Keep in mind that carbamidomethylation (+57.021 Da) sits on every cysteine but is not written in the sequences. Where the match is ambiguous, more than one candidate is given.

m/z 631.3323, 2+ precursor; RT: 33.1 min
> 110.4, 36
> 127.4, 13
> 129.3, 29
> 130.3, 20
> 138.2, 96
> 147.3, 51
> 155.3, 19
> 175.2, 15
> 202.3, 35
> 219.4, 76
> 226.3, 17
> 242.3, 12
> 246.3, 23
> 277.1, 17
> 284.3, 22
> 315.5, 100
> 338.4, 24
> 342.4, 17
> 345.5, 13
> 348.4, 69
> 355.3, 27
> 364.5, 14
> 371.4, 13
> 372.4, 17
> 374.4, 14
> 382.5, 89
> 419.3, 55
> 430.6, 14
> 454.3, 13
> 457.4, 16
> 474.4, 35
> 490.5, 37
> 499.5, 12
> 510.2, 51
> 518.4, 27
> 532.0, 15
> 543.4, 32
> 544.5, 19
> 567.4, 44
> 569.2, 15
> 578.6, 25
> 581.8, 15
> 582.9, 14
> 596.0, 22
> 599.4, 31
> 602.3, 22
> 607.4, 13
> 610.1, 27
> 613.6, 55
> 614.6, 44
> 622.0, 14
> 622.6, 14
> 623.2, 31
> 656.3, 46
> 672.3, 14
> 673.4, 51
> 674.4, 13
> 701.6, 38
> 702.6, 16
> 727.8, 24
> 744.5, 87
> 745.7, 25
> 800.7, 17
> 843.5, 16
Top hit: AM(+15.99)EAVAAQGK(+43.01)VK (75%)
Annotation: y1-H2O (129.3) | y1 (147.3) | b2 (219.4) | y2 (246.3) | b3 (348.4) | b4 (419.3) | y4-NH3 (457.4) | y4 (474.4) | b5 (518.4) | y11 2+ (596.0) | precursor-H2O 2+ (622.6) | y6 (673.4) | y6 isotope (674.4) | y7 (744.5) | y7 isotope (745.7) | y8 (843.5)

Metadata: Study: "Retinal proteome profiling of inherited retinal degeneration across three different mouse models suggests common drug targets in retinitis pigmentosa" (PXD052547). The sample material stems from Mus musculus. Experimental condition: material: retina; genotype: RhoP23H/WT heterozygous; health: retinitis pigmentosa model (autosomal dominant). enzyme=trypsin. The measurements used Orbitrap Fusion Lumos as the mass spectrometer and HCD for fragmentation. MS2 resolution: low (0.5 m/z tolerance).